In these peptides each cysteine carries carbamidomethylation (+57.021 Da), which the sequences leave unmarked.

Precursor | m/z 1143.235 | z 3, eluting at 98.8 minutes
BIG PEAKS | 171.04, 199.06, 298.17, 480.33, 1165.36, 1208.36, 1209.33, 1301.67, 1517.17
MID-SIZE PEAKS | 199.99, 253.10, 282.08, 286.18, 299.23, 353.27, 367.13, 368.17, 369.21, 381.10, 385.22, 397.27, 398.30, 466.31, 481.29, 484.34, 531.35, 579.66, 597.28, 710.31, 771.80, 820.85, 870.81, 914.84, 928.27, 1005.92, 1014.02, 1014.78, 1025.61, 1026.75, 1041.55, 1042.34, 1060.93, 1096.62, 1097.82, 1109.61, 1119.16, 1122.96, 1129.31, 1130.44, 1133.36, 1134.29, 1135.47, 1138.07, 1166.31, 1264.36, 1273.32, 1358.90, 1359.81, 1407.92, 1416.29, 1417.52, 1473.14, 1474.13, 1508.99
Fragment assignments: 531.35 y5, 1025.61 y9, 1096.62 y10, 820.85 y15++, 870.81 y16++, 928.27 y17++, 1014.02 y19++, 1129.31 y21++, 1208.36 y23++, 1358.90 y26++, 1416.29 y27++, 1473.14 y28++, 199.06 b2, 298.17 b3, 397.27 b4, 484.34 b5, 597.28 b6, 466.31 b5-H2O, 171.04 a2, 369.21 a4, 1026.75 y9 isotope
Best hit: VVVVSIDDGESADDTADVVGFLQAHDIEATAIR, firm, 99%
Mods: none | Formula: C147H235N39O55 | Explained intensity: 45% | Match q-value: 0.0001 | Observed mass: 3426.683 Da | Residues whose order the peaks leave open: D8-E10, S11-A12, T15-A16, V19-Q23, H25-E28, A29-R33

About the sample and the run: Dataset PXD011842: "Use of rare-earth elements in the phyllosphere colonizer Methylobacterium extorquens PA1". Taxonomy: Methylorubrum extorquens PA1. Recorded for this sample: strain: PA1; material: bacterial cells; setting: in planta (Arabidopsis thaliana phyllosphere). enzyme=trypsin. Tandem mass spectra were obtained on Orbitrap Fusion by means of HCD fragmentation. MS2 resolution: low (0.5 m/z tolerance).